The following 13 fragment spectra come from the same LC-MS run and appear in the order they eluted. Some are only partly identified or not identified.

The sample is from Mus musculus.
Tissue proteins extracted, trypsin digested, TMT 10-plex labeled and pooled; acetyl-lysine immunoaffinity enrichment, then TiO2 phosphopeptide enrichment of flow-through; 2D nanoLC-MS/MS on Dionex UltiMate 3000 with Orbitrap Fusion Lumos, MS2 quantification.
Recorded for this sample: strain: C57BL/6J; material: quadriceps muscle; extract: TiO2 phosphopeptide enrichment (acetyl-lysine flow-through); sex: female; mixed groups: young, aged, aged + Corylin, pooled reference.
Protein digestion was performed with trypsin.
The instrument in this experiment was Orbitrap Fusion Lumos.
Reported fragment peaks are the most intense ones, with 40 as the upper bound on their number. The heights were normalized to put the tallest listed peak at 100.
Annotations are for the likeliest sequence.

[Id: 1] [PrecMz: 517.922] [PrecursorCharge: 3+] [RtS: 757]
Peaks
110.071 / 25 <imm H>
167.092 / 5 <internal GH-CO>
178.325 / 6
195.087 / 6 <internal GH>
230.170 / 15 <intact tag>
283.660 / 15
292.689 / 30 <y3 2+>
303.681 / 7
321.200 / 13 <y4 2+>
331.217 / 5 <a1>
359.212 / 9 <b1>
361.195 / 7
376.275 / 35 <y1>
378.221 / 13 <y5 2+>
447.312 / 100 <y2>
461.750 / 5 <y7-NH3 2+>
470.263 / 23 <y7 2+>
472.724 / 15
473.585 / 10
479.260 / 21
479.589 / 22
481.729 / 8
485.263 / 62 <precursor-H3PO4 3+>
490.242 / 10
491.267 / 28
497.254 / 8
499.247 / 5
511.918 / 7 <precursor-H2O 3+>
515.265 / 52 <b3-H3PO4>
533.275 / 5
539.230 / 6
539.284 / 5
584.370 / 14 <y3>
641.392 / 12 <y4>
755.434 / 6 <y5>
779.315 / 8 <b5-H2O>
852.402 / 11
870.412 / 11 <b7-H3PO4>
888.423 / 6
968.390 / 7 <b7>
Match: (+229.16)-ESS(+79.97)PSNGHAK(+229.16)
Match probability: 0.75
Alternative assignments: (+229.16)-ES(+79.97)SPSNGHAK(+229.16), probability 0.20
The fragments leave the site open.
From protein: Endonuclease/exonuclease/phosphatase family domain-containing protein 1 (Eepd1, Q3TGW2)
Measured neutral mass: 1550.744 Da

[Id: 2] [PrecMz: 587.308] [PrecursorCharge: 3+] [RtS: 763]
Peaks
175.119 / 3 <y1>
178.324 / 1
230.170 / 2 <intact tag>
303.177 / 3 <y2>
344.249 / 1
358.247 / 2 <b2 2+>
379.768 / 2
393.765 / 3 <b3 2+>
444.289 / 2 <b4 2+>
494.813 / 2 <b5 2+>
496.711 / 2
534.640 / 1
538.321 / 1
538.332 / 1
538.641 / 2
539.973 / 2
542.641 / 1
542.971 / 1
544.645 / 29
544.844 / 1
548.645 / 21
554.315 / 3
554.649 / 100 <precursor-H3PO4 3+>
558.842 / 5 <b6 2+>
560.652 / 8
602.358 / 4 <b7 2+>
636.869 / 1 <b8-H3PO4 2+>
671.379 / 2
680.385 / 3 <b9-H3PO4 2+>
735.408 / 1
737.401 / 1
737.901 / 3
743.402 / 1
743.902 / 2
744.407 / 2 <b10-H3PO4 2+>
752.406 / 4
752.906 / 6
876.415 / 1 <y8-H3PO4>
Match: (+229.16)-K(+229.16)QATTQSS(+79.97)SQR
Match probability: 0.70
Alternative assignments: (+229.16)-K(+229.16)QATTQSSS(+79.97)QR, probability 0.20; (+229.16)-K(+229.16)QATTQS(+79.97)SSQR, probability 0.05
The fragments leave the site open.
From protein: Myomesin 2 (Myom2, Q14BI5)
Measured neutral mass: 1758.902 Da

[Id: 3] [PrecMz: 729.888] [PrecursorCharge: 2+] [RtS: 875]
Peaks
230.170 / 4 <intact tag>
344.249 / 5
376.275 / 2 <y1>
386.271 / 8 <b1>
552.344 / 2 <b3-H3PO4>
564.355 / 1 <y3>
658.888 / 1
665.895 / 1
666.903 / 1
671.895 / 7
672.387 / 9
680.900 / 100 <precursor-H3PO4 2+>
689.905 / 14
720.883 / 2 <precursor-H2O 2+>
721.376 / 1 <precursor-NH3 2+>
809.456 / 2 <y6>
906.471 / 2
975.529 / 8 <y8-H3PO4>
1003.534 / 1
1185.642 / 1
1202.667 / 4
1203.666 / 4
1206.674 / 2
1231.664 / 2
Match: (+229.16)-RPS(+79.97)SSASTK(+229.16)
Match probability: 0.95
Modifications: a TMT 6/10/11-plex tag on the N-terminus, phosphorylation on S3 and a TMT 6/10/11-plex tag on K9
Formula: C52[13C]8H106N15[15N]2O22P
Matched intensity: 71%
From protein: Sorbin and SH3 domain-containing protein 1 (Sorbs1, Q62417)
Measured neutral mass: 1457.761 Da
Residues the ladder does not order: P2-S3, S4-A6, S7-T8

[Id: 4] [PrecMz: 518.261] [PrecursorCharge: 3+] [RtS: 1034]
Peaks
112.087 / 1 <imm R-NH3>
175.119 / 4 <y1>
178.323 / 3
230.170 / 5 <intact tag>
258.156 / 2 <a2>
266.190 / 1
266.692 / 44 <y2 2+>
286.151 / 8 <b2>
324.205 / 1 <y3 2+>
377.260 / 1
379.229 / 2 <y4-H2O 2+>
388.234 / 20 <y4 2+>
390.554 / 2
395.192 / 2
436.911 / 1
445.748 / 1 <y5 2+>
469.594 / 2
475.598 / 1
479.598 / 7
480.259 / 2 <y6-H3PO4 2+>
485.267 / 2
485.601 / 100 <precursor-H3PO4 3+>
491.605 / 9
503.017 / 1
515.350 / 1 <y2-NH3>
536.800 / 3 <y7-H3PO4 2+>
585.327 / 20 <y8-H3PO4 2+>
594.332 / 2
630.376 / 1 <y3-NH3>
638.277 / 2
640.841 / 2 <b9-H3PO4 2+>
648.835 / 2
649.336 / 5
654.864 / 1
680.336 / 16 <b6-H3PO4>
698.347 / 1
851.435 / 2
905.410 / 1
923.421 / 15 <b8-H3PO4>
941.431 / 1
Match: (+42.01)-SRPLS(+79.97)DQDK(+229.16)R
Match probability: 0.99
Modifications: acetylation on the N-terminus, phosphorylation on S5 and a TMT 6/10/11-plex tag on K9
Formula: C58[13C]4H107N19[15N]O24P
Matched intensity: 83%
From protein: Glycogen phosphorylase, muscle form (Pygm, Q9WUB3)
Measured neutral mass: 1551.761 Da
Residues the ladder does not order: S1-R2, P3-S5

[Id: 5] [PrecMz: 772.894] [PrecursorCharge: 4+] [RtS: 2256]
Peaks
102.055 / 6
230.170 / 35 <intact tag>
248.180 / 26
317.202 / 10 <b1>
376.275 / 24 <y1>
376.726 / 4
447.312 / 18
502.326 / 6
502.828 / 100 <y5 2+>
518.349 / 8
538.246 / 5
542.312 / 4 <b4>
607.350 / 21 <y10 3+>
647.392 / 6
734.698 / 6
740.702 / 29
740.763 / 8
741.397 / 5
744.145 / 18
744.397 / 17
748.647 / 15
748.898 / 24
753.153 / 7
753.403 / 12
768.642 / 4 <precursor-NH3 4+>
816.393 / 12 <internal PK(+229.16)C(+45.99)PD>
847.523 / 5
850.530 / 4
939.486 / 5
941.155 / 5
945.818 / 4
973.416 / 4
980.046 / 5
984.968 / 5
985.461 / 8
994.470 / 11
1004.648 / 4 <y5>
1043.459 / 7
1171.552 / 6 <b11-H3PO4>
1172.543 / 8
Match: (+229.16)-SPGANSNSASS(+79.97)PK(+229.16)C(+45.99)PDPSSK(+229.16)K(+229.16)
Match probability: 0.45
Alternative assignments: (+229.16)-SPGANS(+79.97)NSASSPK(+229.16)C(+45.99)PDPSSK(+229.16)K(+229.16), probability 0.20; (+229.16)-SPGANSNSAS(+79.97)SPK(+229.16)C(+45.99)PDPSSK(+229.16)K(+229.16), probability 0.10; (+229.16)-SPGANSNS(+79.97)ASSPK(+229.16)C(+45.99)PDPSSK(+229.16)K(+229.16), probability 0.10
The fragments leave the site open.
From protein: Nascent polypeptide-associated complex subunit alpha, muscle-specific form (Naca, P70670)
Measured neutral mass: 3087.547 Da

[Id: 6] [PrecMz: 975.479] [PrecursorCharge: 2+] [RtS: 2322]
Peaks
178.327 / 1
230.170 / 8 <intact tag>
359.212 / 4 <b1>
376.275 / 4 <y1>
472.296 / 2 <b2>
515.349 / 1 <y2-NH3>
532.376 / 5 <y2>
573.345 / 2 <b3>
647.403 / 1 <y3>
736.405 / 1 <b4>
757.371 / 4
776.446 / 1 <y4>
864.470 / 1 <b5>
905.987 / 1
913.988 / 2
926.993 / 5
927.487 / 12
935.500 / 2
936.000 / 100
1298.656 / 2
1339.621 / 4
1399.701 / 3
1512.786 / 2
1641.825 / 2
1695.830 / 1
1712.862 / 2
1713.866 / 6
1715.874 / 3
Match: (+229.16)-ELTYQT(+79.97)EEDRK(+229.16)
Match probability: 0.90
Modifications: a TMT 6/10/11-plex tag on the N-terminus, phosphorylation on T6 and a TMT 6/10/11-plex tag on K11
Formula: C75[13C]8H135N18[15N]2O31P
Matched intensity: 16%
Measured neutral mass: 1948.943 Da
Residues the ladder does not order: T6-E7

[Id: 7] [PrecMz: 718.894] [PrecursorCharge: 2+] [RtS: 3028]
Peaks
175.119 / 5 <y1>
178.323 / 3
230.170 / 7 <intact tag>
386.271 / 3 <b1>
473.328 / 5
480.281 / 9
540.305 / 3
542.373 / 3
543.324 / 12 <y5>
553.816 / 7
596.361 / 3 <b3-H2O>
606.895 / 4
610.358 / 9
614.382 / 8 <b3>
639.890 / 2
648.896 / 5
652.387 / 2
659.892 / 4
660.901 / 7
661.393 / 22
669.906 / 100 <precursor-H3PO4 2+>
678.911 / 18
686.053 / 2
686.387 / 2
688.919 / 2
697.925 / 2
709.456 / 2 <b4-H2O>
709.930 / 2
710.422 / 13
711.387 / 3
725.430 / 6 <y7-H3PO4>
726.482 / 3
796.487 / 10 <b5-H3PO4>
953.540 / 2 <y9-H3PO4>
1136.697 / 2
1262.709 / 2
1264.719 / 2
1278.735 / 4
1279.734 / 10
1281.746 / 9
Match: (+229.16)-RIDIS(+79.97)PSALR
Match probability: 0.90
Modifications: a TMT 6/10/11-plex tag on the N-terminus and phosphorylation on S5
Formula: C56[13C]4H107N17[15N]O20P
Matched intensity: 49%
From protein: Bcl-2-associated transcription factor 1 (Bclaf1, Q8K019)
Measured neutral mass: 1435.773 Da
Residues the ladder does not order: I2-D3, I4-S5, P6-L9

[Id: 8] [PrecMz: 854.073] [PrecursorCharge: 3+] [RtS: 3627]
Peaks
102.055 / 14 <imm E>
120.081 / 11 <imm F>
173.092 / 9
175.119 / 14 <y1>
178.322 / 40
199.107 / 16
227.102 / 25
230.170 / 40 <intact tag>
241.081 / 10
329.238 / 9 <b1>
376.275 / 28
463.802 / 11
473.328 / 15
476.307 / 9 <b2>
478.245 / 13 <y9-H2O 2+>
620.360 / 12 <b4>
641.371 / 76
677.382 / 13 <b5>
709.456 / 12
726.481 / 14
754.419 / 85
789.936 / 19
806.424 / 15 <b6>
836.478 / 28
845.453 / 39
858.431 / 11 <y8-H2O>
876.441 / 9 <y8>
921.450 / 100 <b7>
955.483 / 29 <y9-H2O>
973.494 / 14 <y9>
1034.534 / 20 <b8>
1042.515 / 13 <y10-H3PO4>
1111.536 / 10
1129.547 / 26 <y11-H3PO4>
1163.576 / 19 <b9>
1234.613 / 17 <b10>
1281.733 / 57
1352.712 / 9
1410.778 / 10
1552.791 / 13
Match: (+229.16)-VFSGGEDLEAVSS(+79.97)PPTSESLSR
Match probability: 0.80
Measured neutral mass: 2559.197 Da

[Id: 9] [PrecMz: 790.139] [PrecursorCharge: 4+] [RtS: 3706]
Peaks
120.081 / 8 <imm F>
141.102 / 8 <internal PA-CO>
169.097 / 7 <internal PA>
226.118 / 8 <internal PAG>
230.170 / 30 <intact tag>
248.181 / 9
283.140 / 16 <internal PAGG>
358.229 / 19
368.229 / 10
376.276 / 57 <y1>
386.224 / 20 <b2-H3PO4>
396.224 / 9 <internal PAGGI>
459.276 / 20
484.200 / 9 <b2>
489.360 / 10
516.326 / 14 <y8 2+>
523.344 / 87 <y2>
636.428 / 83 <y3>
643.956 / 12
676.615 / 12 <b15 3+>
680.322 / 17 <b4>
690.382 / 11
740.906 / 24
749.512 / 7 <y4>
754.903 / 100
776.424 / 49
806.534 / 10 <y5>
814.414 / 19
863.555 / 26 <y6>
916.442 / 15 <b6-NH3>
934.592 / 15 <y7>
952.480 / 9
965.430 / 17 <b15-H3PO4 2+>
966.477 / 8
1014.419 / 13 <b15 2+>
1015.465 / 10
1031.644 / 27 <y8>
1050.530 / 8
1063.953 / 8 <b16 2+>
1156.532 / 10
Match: (+229.16)-SS(+79.97)PVPRS(+79.97)PDREDGEEVPAGGILFK(+229.16)
Match probability: 0.65
Alternative assignments: (+229.16)-S(+79.97)SPVPRS(+79.97)PDREDGEEVPAGGILFK(+229.16), probability 0.20
The fragments leave the site open.
From protein: Synemin (Synm, Q70IV5)
Measured neutral mass: 3156.527 Da

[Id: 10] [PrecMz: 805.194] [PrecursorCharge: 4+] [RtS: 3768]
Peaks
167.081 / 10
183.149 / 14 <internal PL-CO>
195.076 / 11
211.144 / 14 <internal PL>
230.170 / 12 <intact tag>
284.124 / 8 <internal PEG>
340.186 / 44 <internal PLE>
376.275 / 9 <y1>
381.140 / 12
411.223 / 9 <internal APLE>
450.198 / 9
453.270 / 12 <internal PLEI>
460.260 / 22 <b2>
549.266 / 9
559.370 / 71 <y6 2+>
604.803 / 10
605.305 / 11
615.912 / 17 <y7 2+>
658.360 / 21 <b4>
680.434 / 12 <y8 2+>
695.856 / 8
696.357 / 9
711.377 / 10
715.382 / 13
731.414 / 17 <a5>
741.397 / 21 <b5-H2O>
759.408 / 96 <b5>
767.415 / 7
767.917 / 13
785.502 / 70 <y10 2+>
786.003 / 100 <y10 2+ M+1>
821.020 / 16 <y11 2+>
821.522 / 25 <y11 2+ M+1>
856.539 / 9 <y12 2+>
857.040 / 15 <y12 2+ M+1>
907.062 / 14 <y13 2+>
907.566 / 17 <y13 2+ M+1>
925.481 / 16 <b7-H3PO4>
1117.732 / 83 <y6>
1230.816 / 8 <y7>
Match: (+229.16)-ETPTTPS(+79.97)PEGVTAAPLEIPISSK(+229.16)K(+229.16)
Match probability: 0.98
Modifications: a TMT 6/10/11-plex tag on the N-terminus, phosphorylation on S7, a TMT 6/10/11-plex tag on K23 and a TMT 6/10/11-plex tag on K24
Formula: C132[13C]12H241N29[15N]3O47P
Matched intensity: 85%
From protein: Nascent polypeptide-associated complex subunit alpha, muscle-specific form (Naca, P70670)
Measured neutral mass: 3216.747 Da
Residues the ladder does not order: E1-T2, P3-T4, P6-V11, P15-L16, P19-K23

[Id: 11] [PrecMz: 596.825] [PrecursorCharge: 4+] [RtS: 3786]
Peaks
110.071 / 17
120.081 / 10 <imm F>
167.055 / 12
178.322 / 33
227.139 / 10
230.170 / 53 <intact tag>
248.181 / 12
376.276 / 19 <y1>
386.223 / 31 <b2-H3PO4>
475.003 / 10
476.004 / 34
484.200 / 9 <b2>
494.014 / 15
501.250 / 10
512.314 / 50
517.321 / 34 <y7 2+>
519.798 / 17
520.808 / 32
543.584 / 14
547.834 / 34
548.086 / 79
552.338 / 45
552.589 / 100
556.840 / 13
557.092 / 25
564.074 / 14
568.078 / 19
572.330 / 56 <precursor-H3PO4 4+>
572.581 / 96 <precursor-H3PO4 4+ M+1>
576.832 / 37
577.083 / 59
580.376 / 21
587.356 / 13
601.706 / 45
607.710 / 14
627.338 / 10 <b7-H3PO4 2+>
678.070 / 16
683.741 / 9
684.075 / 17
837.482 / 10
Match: (+229.16)-SS(+79.97)PFK(+229.16)VS(+79.97)PLSFGRK(+229.16)
Match probability: 0.45
Alternative assignments: (+229.16)-S(+79.97)SPFK(+229.16)VS(+79.97)PLSFGRK(+229.16), probability 0.10
The fragments leave the site open.
Measured neutral mass: 2383.271 Da

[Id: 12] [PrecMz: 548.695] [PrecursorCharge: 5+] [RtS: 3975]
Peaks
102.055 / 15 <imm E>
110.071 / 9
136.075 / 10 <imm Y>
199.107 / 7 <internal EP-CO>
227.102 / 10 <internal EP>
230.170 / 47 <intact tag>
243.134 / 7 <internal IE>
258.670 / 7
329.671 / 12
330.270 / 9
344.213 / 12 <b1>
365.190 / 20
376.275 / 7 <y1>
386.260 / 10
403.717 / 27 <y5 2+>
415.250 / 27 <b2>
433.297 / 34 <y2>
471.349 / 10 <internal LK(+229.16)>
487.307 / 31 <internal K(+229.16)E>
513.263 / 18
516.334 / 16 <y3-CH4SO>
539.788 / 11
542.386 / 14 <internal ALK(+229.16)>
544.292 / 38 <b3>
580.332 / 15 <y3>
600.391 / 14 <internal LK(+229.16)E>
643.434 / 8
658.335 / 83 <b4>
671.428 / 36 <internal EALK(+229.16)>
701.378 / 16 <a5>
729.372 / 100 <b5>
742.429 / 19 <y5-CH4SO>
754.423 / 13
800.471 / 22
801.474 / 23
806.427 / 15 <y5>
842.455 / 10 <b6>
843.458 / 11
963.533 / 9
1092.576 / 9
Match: (+229.16)-NAENAIEALK(+229.16)EYEPEM(+15.99)GK(+229.16)
Match probability: 0.99
Modifications: a TMT 6/10/11-plex tag on the N-terminus, a TMT 6/10/11-plex tag on K10, oxidation on M16 and a TMT 6/10/11-plex tag on K18
Formula: C111[13C]12H198N25[15N]3O39S
Matched intensity: 77%
Measured neutral mass: 2738.439 Da
Residues the ladder does not order: E7-E13, P14-E15

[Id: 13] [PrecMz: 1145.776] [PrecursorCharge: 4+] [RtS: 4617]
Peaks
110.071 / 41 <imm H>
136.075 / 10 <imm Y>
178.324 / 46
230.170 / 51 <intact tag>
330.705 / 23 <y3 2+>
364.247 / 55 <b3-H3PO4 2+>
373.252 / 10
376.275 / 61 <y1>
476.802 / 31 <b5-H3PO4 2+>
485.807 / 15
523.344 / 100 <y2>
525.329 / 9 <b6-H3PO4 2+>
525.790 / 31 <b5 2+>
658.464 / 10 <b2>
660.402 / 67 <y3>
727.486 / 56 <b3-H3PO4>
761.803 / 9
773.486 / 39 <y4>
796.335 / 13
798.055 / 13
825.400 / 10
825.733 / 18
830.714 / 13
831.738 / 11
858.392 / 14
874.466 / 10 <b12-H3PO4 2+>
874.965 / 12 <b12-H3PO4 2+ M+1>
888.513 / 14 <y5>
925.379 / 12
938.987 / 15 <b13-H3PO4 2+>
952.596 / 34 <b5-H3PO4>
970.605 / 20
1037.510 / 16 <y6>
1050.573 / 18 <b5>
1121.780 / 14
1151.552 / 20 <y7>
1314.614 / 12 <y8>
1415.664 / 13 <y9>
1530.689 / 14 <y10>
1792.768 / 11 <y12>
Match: (+229.16)-AK(+229.16)S(+79.97)PQPPVEEEDEHFDDTVVC(+45.99)LDTYNC(+45.99)DLHFK(+229.16)
Match probability: 0.99
Modifications: a TMT 6/10/11-plex tag on the N-terminus, a TMT 6/10/11-plex tag on K2, phosphorylation on S3, methylthio (MMTS) blocking on C21, methylthio (MMTS) blocking on C27 and a TMT 6/10/11-plex tag on K32
Formula: C188[13C]12H303N43[15N]3O66PS4
Matched intensity: 78%
From protein: Heterogeneous nuclear ribonucleoprotein U (Hnrnpu, Q8VEK3)
Measured neutral mass: 4579.075 Da
Residues the ladder does not order: A1-K2, S3-Q5, P6-V20, C21-L22